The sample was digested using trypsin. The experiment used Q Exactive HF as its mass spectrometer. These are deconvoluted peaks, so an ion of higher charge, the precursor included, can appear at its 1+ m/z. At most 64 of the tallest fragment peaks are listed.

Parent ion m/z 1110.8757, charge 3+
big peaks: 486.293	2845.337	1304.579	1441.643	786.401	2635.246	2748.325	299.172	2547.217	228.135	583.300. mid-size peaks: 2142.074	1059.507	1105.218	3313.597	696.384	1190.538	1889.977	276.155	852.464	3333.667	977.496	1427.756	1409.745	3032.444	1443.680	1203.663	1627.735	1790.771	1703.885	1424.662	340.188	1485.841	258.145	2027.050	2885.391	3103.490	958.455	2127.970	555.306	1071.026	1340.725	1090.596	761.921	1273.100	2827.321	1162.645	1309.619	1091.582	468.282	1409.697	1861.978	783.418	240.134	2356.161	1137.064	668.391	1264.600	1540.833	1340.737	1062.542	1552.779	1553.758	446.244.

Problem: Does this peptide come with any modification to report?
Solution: The answer is no.

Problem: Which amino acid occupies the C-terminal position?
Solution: Lysine, i.e. K.

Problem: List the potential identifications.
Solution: NLAFHLSGHILHSIYWHNMTGDGGGEPLEK (0.99)

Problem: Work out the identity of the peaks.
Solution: 228.135 -> b2; 258.145 -> y2-H2O; 276.155 -> y2; 299.172 -> b3; 340.188 -> b6-NH3 2+; 446.244 -> b4; 468.282 -> y4-H2O; 486.293 -> y4; 555.306 -> a5; 583.300 -> b5; 668.391 -> a6; 696.384 -> b6; 761.921 -> b14-H2O 2+; 783.418 -> b7; 786.401 -> y8; 852.464 -> b15 2+; 958.455 -> y10; 977.496 -> b9; 1059.507 -> y11; 1062.542 -> b18-NH3 2+; 1090.596 -> b10; 1190.538 -> y12; 1203.663 -> b11; 1264.600 -> b22-NH3 2+; 1273.100 -> b22 2+; 1304.579 -> y13; 1309.619 -> y24-NH3 2+; 1340.725 -> b12; 1409.745 -> b13-H2O; 1427.756 -> b13; 1441.643 -> y14; 1540.833 -> b14; 1627.735 -> y15; 1703.885 -> b15; 1790.771 -> y16; 1861.978 -> a16; 1889.977 -> b16; 2027.050 -> b17; 2127.970 -> y19; 2356.161 -> b20-NH3; 2635.246 -> y24; 2748.325 -> y25; 2827.321 -> b26-H2O; 2845.337 -> b26; 2885.391 -> y26; 3032.444 -> y27; 3103.490 -> y28

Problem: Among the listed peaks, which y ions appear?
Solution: y2, y4, y8, y10, y11, y12, y13, y14, y15, y16, y19, y24, y25, y26, y27 and y28.

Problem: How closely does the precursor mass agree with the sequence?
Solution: Theoretical m/z = 1110.8753, thus error = +0.4 ppm.

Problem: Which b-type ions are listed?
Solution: b2, b3, b4, b5, b6, b7, b9, b10, b11, b12, b13, b14, b15, b16, b17, b22 and b26.